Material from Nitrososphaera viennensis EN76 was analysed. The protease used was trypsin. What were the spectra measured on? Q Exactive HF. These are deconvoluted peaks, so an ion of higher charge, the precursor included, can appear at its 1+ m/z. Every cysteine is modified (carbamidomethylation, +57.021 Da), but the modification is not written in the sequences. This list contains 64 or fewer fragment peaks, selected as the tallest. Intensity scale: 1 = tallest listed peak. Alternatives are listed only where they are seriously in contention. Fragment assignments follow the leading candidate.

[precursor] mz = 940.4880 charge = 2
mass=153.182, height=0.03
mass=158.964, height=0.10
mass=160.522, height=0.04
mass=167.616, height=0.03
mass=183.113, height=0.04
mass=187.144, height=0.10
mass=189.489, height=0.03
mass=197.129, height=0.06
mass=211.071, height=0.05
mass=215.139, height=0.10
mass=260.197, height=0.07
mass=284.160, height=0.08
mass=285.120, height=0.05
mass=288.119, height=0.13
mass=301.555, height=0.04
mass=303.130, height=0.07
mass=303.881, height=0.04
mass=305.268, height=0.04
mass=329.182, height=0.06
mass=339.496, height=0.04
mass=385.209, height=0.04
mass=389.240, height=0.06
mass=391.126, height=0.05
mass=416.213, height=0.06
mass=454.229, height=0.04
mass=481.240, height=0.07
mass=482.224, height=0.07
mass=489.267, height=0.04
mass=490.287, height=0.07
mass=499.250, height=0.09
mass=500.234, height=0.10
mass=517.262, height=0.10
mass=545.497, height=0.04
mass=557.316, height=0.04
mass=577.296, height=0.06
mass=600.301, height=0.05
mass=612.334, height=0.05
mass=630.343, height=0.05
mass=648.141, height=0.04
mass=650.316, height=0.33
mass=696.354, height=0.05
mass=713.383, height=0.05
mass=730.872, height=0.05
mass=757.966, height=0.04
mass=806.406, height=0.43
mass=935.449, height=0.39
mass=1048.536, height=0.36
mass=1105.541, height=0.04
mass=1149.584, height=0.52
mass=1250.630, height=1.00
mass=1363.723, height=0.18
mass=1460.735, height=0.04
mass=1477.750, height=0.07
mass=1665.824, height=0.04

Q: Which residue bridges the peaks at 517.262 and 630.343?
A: The gap equals 113.081 and corresponds to leucine or isoleucine (L/I), which has a residue mass of 113.084.

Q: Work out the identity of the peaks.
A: 260.20 y2, 389.24 y3, 490.29 y4, 650.32 y5, 806.41 y7, 935.45 y8, 1048.54 y9, 1149.58 y10, 1250.63 y11, 1363.72 y12, 1477.75 y13, 1665.82 y15, 215.14 b2, 517.26 b5, 630.34 b6, 1460.74 y13-NH3, 730.87 y13-NH3^2+, 197.13 b2-H2O, 284.16 b3-H2O, 385.21 b4-H2O, 499.25 b5-H2O, 500.23 b5-NH3, 612.33 b6-H2O, 713.38 b7-H2O, 187.14 a2, 489.27 a5, 285.12 STN-H2O internal, 303.13 STN internal, 329.18 TNL internal, 391.13 CTE internal, 416.21 STNL internal

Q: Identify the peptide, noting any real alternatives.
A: LTSTNLTTLEGVCTEIK
Probability correct: 0.99
Not ruled out: none

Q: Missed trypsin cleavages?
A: No, none.

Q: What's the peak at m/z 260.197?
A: The ion observed at m/z 260.197 is y2. It represents the last 2 residues (IK), charge 1+.

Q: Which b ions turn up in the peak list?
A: b2, b5 and b6.